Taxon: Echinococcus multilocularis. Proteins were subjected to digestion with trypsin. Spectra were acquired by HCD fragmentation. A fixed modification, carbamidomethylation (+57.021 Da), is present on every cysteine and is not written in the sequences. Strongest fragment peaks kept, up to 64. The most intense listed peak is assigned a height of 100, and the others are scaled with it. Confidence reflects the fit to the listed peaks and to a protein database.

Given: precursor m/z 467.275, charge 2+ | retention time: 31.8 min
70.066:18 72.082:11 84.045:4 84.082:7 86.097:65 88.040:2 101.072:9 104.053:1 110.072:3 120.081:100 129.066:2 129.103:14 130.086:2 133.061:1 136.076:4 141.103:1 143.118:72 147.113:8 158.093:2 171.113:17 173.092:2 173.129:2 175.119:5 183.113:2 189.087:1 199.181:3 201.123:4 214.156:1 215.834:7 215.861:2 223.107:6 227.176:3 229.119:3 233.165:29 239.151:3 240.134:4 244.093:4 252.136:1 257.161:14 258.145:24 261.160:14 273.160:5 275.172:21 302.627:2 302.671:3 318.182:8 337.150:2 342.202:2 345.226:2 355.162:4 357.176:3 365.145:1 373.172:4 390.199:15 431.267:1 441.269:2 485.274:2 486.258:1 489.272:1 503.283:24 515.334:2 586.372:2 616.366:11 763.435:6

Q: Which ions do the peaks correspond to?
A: 147.113 y1, 275.172 y2, 390.199 y3, 503.283 y4, 616.366 y5, 763.435 y6, 171.113 b2, 318.182 b3, 431.267 b4, 129.103 y1-H2O, 130.086 y1-NH3, 257.161 y2-H2O, 258.145 y2-NH3, 373.172 y3-NH3, 485.274 y4-H2O, 486.258 y4-NH3, 143.118 a2, 199.181 internal II-CO, 201.123 internal ID-CO, 227.176 internal II, 229.119 internal ID, 233.165 internal LF-CO, 244.093 internal DQ, 261.160 internal LF, 342.202 internal IID, 357.176 internal IDQ, 489.272 internal FIID, 84.045 immonium Q-NH3, 84.082 immonium K-NH3, 86.097 immonium L/I, 88.040 immonium D, 101.072 immonium Q, 120.081 immonium F

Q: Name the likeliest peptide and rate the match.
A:
* GLFIIDQK, 99%

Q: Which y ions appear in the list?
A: y1, y2, y3, y4, y5 and y6.

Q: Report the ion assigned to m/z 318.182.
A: That's b3 at m/z 318.182, in other words the first 3 residues (GLF), charge 1+.